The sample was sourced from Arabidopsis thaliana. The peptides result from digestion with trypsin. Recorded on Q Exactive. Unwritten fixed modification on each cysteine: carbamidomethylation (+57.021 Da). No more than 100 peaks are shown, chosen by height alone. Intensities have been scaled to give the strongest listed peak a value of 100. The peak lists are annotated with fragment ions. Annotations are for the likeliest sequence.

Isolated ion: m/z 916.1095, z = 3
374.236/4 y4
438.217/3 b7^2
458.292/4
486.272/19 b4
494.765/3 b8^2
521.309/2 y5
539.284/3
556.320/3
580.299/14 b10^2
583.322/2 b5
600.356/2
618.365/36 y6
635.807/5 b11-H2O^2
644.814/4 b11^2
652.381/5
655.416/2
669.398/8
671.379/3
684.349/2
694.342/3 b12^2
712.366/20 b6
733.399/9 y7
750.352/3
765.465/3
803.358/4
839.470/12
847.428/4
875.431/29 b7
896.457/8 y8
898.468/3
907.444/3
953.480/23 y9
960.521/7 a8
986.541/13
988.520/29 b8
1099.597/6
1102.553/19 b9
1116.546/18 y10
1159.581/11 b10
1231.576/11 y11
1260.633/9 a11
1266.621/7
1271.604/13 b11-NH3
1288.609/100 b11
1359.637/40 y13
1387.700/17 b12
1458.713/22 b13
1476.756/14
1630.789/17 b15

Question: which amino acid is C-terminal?
The residue is lysine (K).

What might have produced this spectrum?
1. RSEIPEYLNGEVAGDYGYDPFGLGK | 0.99

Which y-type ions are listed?
y4, y5, y6, y7, y8, y9, y10, y11 and y13.